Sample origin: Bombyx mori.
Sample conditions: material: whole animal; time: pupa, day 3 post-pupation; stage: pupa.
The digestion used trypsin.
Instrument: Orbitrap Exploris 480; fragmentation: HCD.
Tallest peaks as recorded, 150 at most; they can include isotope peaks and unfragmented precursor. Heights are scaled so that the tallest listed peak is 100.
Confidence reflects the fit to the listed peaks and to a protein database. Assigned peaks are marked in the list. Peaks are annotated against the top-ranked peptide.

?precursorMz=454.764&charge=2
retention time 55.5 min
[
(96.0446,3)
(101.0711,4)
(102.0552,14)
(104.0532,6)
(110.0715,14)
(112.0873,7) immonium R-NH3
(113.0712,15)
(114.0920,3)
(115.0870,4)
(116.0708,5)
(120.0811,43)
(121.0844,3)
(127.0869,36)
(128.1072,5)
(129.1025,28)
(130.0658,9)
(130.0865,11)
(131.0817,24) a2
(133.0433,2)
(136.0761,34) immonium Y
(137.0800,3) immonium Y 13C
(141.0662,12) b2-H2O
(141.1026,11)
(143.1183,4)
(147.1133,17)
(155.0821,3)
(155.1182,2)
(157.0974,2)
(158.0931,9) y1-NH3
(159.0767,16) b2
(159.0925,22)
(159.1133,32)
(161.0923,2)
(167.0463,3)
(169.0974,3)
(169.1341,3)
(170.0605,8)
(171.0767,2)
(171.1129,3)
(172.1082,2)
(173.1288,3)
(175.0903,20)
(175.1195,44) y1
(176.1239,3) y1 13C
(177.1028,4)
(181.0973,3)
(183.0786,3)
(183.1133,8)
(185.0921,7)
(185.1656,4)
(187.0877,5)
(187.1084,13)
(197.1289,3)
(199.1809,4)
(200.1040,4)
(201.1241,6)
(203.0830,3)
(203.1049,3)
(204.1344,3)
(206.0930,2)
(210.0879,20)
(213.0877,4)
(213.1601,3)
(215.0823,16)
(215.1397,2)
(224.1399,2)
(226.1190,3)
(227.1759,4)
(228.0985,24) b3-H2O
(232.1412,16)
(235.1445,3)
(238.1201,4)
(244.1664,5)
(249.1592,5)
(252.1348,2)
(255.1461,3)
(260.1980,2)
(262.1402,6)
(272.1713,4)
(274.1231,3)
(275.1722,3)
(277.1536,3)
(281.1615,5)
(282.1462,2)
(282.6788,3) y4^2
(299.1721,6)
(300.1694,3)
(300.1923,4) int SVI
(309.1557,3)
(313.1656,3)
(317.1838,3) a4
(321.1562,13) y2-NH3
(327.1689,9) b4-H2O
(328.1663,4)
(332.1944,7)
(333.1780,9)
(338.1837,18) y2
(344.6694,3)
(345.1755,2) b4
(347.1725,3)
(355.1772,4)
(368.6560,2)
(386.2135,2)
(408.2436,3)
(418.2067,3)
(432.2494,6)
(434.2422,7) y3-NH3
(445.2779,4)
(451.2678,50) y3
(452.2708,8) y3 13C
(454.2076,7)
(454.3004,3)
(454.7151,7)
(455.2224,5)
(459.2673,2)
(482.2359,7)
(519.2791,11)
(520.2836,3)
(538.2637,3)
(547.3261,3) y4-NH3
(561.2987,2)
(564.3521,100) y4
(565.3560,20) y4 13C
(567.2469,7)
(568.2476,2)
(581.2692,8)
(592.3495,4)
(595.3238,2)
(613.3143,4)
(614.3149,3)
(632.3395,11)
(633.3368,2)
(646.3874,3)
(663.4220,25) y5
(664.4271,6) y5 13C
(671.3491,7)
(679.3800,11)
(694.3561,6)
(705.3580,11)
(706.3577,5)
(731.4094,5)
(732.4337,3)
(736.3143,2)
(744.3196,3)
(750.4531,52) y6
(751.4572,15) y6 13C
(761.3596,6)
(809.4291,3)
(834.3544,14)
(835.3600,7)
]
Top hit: GTSVILYR
Probability: 99%
Other possibilities: none in contention
Matched intensity: 39%
Cleavages seen: 6 of 7
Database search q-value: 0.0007
Protein: sphinganine-1-phosphate aldolase (A0A8R2QXT7)
Precursor neutral mass: 907.513 Da